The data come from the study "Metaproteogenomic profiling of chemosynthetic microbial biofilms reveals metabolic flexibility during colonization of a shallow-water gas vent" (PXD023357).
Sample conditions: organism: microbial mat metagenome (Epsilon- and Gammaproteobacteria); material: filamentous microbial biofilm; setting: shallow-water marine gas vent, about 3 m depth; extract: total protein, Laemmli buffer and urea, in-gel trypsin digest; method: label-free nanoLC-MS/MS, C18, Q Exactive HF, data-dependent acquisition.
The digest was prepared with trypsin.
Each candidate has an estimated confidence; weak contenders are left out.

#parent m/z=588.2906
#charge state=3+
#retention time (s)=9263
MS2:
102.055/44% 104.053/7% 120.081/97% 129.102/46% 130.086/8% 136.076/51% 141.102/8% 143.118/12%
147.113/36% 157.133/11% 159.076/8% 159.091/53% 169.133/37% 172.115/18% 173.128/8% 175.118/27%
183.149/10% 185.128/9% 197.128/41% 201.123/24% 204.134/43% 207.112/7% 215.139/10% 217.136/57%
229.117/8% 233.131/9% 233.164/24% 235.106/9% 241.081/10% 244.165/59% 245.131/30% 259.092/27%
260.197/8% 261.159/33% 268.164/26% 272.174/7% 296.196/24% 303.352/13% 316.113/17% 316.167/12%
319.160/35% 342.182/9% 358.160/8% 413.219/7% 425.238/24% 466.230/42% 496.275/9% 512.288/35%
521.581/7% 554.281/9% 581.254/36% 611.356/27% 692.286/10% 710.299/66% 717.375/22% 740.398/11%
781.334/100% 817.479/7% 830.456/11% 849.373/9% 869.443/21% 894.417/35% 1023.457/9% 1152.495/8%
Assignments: {"147.113": "y1", "204.134": "y2", "319.160": "y3", "466.230": "y4", "581.254": "y5", "710.299": "y6", "781.334": "y7", "894.417": "y8", "1023.457": "y9", "1152.495": "y10", "245.131": "b2", "316.167": "b3", "413.219": "b4", "512.288": "b5", "611.356": "b6", "740.398": "b7", "869.443": "b8", "129.102": "y1-18", "130.086": "y1-17", "692.286": "y6-18", "217.136": "a2", "157.133": "int(IA-28)", "169.133": "int(PV-28)", "185.128": "int(IA)", "197.128": "int(PV)", "201.123": "int(VE-28)", "229.117": "int(VE)", "241.081": "int(EE-18)", "259.092": "int(EE)", "268.164": "int(APV)", "296.196": "int(PVV)", "316.113": "int(AED)", "358.160": "int(VEE)", "425.238": "int(PVVE)", "554.281": "int(PVVEE)", "102.055": "imm(E)", "104.053": "imm(M)", "120.081": "imm(F)"}
Possible peptides:
1. MIAPVVEELAEDFDGK, probability 0.99
PTMs: none; Molecular formula: C78H123N17O27S; Theoretical neutral mass: 1761.8495 Da; Matched intensity: 71%; Bonds covered: 14 of 15; Precursor neutral mass: 1761.850 Da; Order not fixed by the main ion series: M1-I2